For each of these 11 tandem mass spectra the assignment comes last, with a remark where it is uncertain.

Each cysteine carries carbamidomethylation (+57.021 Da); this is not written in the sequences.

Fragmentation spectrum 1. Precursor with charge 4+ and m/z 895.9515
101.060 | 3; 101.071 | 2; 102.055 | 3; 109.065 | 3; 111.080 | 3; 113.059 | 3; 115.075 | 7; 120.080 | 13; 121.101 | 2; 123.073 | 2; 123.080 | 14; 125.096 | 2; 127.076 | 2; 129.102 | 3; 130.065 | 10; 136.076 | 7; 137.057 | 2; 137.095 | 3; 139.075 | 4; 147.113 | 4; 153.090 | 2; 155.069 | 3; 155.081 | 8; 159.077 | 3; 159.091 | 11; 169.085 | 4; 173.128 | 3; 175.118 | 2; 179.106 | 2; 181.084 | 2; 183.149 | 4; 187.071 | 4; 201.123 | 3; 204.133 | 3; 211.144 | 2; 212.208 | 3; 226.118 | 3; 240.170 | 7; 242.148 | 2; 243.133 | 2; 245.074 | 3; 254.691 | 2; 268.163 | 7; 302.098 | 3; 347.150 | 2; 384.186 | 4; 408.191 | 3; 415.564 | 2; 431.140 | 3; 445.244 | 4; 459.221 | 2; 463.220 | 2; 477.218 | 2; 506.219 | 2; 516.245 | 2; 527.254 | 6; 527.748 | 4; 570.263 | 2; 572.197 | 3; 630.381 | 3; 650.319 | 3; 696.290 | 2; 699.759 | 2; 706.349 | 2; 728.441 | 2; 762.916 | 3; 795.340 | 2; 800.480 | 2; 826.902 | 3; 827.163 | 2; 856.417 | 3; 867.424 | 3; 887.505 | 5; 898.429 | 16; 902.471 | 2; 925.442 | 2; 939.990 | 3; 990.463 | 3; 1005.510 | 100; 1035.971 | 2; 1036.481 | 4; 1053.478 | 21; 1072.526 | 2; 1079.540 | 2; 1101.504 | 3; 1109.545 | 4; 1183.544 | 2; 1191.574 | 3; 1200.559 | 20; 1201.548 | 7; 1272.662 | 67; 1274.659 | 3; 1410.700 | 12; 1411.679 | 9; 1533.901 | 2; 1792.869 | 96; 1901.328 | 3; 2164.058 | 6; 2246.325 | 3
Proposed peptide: DADEPQRLQFPLPSAQWSLEPGIPQWANYVK
Confidence: good
Matched peaks: imm. Q = 101.07; imm. E = 102.06; imm. F = 120.08; y1-H2O = 129.10; imm. Y = 136.08; y1 = 147.11; internal-PG = 155.08; a2 = 159.08; imm. W = 159.09; internal-SL-CO = 173.13; internal-PL-CO = 183.15; b2 = 187.07; internal-SL = 201.12; internal-PL = 211.14; internal-PQ = 226.12; internal-LQ = 242.15; internal-LE = 243.13; internal-DE = 245.07; internal-PGI = 268.16; b3 = 302.10; internal-PSAQ = 384.19; b4 = 431.14; b8++ = 463.22; internal-WSLE = 516.25; b9++ = 527.25; internal-PSAQW = 570.26; b8 = 925.44; y8 = 1005.51; b9-NH3 = 1036.48; b10-NH3 = 1183.54; b10 = 1200.56; y11 = 1272.66; b12 = 1410.70

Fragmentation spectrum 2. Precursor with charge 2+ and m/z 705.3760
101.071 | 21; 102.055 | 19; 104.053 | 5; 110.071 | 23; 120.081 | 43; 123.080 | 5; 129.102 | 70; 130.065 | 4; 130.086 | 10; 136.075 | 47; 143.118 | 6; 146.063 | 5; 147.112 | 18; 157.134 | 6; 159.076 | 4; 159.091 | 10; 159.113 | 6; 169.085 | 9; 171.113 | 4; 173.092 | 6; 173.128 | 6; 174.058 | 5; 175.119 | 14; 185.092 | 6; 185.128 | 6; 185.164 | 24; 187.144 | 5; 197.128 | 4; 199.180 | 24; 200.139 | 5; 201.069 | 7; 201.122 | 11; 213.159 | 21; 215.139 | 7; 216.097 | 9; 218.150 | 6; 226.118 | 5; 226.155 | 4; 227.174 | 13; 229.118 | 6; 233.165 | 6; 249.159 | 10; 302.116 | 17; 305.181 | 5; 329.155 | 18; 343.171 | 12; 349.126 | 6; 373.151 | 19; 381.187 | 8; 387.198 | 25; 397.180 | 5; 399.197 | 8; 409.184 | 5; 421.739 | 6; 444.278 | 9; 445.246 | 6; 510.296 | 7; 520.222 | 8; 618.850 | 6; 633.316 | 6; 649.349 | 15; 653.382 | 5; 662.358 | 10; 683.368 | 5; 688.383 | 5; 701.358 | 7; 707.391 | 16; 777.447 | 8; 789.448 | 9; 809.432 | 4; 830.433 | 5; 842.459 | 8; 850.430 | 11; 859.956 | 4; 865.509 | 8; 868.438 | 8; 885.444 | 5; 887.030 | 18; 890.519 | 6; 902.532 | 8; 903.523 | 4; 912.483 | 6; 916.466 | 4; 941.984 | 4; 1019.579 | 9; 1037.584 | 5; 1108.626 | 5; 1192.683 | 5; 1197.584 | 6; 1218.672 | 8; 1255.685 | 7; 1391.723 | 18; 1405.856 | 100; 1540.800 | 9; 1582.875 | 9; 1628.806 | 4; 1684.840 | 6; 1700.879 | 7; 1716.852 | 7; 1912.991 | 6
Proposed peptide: (ac)-MQAFLKGTSVSAK
Confidence: firm
Matched peaks: imm. Q = 101.07; imm. M = 104.05; imm. F = 120.08; y1-H2O = 129.10; y1-NH3 = 130.09; a1 = 146.06; y1 = 147.11; b1 = 174.06; y2-H2O = 200.14; y2-NH3 = 201.12; y2 = 218.15; b2 = 302.12; y3 = 305.18; b3 = 373.15; y10-H2O++ = 510.30; b4 = 520.22; y12++ = 618.85; y7 = 649.35; y8 = 777.45; y9 = 890.52; y10-H2O = 1019.58; y10 = 1037.58; y11 = 1108.63; y12-H2O = 1218.67

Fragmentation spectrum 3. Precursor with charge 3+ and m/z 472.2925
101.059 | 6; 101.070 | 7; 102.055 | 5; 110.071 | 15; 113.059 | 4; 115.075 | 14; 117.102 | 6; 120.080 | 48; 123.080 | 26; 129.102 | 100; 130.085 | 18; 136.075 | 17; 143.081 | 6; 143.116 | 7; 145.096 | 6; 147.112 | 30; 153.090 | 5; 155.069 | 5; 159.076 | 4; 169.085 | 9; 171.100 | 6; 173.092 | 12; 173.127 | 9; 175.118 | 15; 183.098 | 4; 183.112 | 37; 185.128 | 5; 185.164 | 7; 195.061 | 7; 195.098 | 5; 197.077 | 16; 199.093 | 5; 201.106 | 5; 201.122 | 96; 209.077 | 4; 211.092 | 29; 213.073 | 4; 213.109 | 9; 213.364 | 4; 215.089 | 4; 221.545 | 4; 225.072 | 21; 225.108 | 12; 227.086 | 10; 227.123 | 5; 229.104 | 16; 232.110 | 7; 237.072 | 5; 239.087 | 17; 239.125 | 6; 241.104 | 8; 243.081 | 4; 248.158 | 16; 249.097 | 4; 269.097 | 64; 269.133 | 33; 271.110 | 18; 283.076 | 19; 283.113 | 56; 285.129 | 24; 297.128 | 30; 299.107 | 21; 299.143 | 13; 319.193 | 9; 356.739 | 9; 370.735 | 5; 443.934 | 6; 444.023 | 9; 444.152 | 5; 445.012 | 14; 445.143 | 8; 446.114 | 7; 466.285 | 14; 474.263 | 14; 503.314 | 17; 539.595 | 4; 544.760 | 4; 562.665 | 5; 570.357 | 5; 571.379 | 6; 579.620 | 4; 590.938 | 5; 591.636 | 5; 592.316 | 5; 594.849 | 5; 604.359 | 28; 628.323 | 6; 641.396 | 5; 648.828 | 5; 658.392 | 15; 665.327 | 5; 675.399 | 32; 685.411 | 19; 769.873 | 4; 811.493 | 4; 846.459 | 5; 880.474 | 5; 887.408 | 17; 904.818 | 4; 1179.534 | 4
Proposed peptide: VKKLEAAATALATK
Confidence: good
Matched peaks: imm. E = 102.06; y1-H2O = 129.10; y1-NH3 = 130.09; y1 = 147.11; y2 = 248.16; y3 = 319.19; b7++ = 370.74; precursor-H2O+++ = 466.29; y5 = 503.31; y6 = 604.36; y13++ = 658.39; y7 = 675.40; b8 = 811.49

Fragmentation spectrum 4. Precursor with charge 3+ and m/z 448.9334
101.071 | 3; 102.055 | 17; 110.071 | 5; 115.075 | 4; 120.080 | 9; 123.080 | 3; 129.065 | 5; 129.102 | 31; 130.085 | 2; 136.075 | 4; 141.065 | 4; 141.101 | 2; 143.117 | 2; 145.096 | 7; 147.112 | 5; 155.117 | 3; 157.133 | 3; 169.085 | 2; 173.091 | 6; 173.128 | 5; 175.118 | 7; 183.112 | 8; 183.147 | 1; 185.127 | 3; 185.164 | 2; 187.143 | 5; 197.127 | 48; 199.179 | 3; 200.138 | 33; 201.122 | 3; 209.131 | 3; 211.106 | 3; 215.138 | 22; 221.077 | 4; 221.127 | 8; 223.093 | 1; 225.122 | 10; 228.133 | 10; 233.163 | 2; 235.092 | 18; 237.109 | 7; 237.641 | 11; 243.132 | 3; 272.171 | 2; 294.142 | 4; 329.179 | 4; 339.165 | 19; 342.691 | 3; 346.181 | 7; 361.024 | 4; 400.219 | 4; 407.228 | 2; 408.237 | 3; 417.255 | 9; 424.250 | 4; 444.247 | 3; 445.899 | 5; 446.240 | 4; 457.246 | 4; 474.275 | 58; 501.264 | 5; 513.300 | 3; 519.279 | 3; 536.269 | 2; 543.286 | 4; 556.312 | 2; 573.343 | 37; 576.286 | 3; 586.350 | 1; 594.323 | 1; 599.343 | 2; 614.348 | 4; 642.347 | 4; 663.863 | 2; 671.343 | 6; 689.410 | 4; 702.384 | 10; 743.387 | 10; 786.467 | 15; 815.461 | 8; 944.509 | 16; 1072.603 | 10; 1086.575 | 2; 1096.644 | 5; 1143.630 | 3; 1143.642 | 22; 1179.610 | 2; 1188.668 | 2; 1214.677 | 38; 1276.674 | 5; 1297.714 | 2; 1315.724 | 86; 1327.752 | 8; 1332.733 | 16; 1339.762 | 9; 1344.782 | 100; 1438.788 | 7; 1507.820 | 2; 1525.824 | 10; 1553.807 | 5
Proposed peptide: TTTILLDGQRVK
Confidence: tentative
Matched peaks: imm. Q = 101.07; y1-H2O = 129.10; y1-NH3 = 130.09; y1 = 147.11; y6-H2O++ = 342.69; y7++ = 408.24; y6 = 702.38; b8 = 815.46; precursor = 1344.78

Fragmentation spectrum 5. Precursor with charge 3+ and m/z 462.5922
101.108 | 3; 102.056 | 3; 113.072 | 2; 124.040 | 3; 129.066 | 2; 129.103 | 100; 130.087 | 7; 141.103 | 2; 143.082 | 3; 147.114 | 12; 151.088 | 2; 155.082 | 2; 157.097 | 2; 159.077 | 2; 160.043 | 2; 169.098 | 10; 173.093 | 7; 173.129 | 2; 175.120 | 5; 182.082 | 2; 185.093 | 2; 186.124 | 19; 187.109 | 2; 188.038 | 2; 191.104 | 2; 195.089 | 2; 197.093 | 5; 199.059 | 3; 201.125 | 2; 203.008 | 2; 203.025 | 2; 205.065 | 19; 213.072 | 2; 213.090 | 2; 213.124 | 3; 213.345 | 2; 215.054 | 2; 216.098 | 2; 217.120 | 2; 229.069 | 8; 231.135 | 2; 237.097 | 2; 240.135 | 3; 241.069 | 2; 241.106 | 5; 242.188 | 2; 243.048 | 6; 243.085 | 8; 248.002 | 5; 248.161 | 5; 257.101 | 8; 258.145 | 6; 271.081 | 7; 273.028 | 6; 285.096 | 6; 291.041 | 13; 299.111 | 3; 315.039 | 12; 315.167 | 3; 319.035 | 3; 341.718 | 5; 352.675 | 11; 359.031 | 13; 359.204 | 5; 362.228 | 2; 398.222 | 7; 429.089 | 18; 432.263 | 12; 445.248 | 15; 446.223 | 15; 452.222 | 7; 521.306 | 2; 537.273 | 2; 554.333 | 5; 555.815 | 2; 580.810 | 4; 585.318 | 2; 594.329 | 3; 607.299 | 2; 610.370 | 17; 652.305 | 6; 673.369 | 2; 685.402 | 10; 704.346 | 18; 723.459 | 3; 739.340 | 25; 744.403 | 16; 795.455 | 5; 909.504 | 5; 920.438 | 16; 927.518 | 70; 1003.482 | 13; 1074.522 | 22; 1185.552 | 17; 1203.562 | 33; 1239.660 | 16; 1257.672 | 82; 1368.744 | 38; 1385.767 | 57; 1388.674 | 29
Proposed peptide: KPAEKKPTTEEK
Confidence: firm
Matched peaks: a1 = 101.11; imm. E = 102.06; y1-H2O = 129.10; y1-NH3 = 130.09; y1 = 147.11; y2-H2O = 258.15; b6++ = 341.72; y6++ = 352.68; b5 = 554.33; b10++ = 555.82; y10++ = 580.81; y5 = 607.30; y6 = 704.35; b11 = 1239.66; y11 = 1257.67; precursor = 1385.77

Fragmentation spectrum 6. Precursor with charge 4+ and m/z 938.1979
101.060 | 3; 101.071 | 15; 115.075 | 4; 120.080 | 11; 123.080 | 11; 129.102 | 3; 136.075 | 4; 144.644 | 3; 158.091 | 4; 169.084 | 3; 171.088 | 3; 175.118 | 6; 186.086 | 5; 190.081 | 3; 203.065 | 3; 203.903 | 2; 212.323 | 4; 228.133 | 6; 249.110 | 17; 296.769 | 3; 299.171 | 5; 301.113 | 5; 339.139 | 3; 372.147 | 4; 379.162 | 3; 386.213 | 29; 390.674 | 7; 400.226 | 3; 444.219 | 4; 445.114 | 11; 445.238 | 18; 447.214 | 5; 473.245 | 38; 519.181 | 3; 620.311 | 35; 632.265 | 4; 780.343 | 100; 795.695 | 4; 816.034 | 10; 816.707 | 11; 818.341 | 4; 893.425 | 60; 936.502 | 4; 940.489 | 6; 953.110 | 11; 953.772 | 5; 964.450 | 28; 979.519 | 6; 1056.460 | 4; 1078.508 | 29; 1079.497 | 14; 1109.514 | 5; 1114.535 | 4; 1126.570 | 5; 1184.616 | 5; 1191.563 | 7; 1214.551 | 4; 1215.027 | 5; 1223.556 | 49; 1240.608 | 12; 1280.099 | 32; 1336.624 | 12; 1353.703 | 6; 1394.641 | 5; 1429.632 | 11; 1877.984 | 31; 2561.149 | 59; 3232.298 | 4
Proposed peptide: DGQAM(ox)LWDLNEGKHLYTLDGGDIINALCFSPNR
Confidence: good
Matched peaks: imm. Q = 101.07; imm. F = 120.08; imm. Y = 136.08; y1-NH3 = 158.09; y1 = 175.12; internal-GQ = 186.09; internal-LN = 228.13; internal-INA = 299.17; b3 = 301.11; b4 = 372.15; y3 = 386.21; y6++ = 390.67; y7++ = 447.21; y4 = 473.25; b5 = 519.18; y5 = 620.31; b6 = 632.27; y6 = 780.34; b22+++ = 816.03; b7 = 818.34; y7 = 893.43; b26+++ = 953.11; y8 = 964.45; y9 = 1078.51; b22-H2O++ = 1214.55; b22-NH3++ = 1215.03; b22++ = 1223.56; b23++ = 1280.10; b24++ = 1336.62

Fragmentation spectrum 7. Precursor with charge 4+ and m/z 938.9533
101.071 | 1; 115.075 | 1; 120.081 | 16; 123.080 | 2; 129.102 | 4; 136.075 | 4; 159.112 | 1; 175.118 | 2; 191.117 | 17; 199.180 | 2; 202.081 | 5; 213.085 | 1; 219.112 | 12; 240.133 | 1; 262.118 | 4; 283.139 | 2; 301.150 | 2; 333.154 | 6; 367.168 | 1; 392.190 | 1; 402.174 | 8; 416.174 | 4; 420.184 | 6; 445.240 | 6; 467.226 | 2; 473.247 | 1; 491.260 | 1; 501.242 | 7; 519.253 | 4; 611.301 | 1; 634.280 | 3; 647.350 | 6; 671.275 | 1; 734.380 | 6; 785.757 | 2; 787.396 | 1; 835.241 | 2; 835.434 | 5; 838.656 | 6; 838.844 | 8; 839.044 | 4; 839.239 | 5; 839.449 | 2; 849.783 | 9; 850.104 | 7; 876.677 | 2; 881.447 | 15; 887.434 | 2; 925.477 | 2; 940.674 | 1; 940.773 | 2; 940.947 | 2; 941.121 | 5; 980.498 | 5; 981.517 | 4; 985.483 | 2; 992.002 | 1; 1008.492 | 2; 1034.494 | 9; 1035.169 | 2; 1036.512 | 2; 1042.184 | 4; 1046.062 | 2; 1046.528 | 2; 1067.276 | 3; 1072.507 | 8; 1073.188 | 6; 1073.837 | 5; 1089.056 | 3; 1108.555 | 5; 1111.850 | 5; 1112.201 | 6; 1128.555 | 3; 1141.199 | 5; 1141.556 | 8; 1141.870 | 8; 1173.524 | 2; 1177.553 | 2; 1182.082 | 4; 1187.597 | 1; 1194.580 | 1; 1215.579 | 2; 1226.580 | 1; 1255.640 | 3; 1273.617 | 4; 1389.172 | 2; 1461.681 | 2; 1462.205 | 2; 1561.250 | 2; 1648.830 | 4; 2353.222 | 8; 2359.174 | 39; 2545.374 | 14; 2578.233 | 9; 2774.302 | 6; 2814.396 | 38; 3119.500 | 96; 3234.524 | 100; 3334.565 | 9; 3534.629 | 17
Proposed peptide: AFNSVDPTFDNSVPSKSEAKDNFFQVFSPVFER
Confidence: good
Matched peaks: imm. Q = 101.07; imm. F = 120.08; y1 = 175.12; a2 = 191.12; internal-NS = 202.08; internal-DP = 213.09; b2 = 219.11; internal-FN = 262.12; internal-NSV-H2O = 283.14; internal-NSV = 301.15; b3 = 333.15; a4 = 392.19; b4-H2O = 402.17; internal-NSVD = 416.17; b4 = 420.18; a5 = 491.26; b5-H2O = 501.24; b5 = 519.25; b6 = 634.28; y5 = 647.35; y6 = 734.38; y7 = 881.45; y10 = 1255.64; y20 = 2359.17; y27 = 3119.50; y28 = 3234.52

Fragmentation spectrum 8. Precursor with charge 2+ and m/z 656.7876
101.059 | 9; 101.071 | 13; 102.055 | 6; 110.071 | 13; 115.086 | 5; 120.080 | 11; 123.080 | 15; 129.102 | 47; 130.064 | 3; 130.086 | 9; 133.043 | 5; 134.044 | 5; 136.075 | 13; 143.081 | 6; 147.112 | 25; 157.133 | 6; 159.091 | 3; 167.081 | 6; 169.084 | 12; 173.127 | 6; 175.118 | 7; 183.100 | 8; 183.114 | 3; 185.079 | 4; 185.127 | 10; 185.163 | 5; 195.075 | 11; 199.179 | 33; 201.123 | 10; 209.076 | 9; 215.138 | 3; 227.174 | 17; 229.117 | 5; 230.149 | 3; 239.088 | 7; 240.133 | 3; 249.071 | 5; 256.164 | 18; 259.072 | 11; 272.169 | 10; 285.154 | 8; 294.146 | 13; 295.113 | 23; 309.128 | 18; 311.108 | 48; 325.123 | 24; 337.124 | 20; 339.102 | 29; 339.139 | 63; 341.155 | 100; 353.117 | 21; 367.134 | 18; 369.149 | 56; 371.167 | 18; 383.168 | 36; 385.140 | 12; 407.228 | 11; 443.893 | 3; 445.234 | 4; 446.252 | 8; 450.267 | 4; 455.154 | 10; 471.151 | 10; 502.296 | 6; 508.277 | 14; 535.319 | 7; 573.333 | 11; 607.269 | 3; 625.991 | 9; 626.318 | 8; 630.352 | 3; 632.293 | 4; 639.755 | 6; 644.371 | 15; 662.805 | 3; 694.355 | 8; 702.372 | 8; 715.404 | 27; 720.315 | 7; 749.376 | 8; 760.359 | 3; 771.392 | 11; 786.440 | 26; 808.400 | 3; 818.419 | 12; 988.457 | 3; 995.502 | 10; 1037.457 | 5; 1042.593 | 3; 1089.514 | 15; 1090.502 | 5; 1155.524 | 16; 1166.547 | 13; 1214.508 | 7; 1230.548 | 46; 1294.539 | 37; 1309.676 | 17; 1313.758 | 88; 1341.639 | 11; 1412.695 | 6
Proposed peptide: QM(ox)DNNWTLM(ox)K
Confidence: good
Matched peaks: a1 = 101.07; y1-H2O = 129.10; y1-NH3 = 130.09; y1 = 147.11; imm. W = 159.09; y2-CH4SO = 230.15; b2-NH3 = 259.07; y2 = 294.15; y3 = 407.23; y4 = 508.28; y5 = 694.36; y6 = 808.40; y8 = 1037.46

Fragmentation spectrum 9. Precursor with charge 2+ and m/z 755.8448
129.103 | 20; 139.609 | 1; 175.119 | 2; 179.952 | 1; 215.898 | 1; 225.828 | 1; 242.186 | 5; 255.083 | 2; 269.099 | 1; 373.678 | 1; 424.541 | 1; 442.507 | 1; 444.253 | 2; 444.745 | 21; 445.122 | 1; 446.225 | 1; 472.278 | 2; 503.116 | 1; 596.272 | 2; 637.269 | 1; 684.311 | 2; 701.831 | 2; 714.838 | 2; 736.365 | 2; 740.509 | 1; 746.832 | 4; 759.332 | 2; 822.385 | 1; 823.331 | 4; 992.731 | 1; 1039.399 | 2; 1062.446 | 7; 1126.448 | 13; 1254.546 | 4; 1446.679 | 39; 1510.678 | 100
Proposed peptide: (ac)-TLKSSEGEGGNSM(ox)R
Confidence: good
Matched peaks: y1 = 175.12; b4 = 472.28; y6 = 637.27; y13++ = 684.31; precursor-H2O++ = 746.83; y8-CH4SO = 759.33; y8 = 823.33; y10 = 1039.40; y11-CH4SO = 1062.45; y11 = 1126.45; y12 = 1254.55; precursor = 1510.68

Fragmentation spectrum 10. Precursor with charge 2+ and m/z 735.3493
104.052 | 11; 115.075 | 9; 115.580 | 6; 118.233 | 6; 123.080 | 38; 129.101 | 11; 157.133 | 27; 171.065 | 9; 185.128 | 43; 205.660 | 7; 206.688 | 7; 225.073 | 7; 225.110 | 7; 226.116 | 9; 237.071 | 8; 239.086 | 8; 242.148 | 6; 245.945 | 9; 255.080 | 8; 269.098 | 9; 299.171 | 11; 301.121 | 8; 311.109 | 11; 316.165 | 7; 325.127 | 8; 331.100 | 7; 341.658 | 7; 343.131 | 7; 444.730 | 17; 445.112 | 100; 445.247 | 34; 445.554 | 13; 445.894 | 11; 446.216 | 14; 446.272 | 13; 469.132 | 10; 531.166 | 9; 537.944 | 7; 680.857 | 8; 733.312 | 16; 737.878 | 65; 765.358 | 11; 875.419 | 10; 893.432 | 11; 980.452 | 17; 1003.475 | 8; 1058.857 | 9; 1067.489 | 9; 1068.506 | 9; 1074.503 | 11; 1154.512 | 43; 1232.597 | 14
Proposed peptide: ALMSSSQATASSSNK
Confidence: good
Matched peaks: imm. M = 104.05; y1-H2O = 129.10; a2 = 157.13; b2 = 185.13; b3 = 316.17; y8 = 765.36; y9-H2O = 875.42; y9 = 893.43; y10 = 980.45; y11 = 1067.49; y12 = 1154.51

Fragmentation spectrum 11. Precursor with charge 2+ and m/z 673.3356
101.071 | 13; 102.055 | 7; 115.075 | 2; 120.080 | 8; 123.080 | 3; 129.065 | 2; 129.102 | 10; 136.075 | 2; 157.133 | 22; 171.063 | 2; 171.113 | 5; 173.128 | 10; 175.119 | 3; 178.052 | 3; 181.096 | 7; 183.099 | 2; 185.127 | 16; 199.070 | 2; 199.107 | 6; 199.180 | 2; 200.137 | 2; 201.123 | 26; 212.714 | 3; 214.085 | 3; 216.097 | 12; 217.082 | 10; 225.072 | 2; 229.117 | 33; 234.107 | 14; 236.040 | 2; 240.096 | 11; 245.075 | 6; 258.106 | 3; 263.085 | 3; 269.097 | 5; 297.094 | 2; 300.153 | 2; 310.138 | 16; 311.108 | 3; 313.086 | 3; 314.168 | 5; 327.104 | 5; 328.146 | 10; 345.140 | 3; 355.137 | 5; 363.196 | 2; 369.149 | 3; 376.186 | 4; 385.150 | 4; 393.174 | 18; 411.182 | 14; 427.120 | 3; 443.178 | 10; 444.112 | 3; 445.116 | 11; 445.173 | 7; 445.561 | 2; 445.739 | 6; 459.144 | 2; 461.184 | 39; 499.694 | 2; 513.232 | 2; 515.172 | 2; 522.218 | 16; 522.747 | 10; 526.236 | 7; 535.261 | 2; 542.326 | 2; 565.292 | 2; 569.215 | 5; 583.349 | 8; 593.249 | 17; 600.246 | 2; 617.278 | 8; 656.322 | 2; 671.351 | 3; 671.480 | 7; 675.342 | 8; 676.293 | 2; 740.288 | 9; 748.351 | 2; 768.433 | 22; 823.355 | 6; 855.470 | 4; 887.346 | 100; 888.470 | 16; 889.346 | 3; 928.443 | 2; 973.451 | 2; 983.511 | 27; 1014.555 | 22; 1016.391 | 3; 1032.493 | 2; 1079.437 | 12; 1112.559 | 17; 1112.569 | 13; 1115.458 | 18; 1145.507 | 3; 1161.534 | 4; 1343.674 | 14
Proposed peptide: ALELRGQSQEQS
Confidence: good
Matched peaks: imm. Q = 101.07; imm. E = 102.06; a2 = 157.13; b2 = 185.13; y2-H2O = 216.10; y2-NH3 = 217.08; y2 = 234.11; b3 = 314.17; y3-H2O = 345.14; b5 = 583.35; b7 = 768.43; b8 = 855.47; b9 = 983.51; y9 = 1032.49; b10 = 1112.57; y10 = 1161.53

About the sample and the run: The study covers Homo sapiens and Mus musculus. The study asks how polyglutamine-expanded huntingtin disrupts translation, leading to ribosome pausing, collisions and eIF5A depletion in Huntington's disease models. Proteomics was done on isolated polysomes, including RNase-digested polysomes, and on detergent-resistant aggregate fractions from HD mouse brain and cultured cells. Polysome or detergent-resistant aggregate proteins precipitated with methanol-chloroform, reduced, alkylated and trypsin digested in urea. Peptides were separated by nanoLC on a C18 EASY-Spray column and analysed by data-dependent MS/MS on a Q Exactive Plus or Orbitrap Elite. Proteolysis was carried out with trypsin. Peaks come from MaxQuant's processed lists, in which most multiply charged fragments are given as 1+.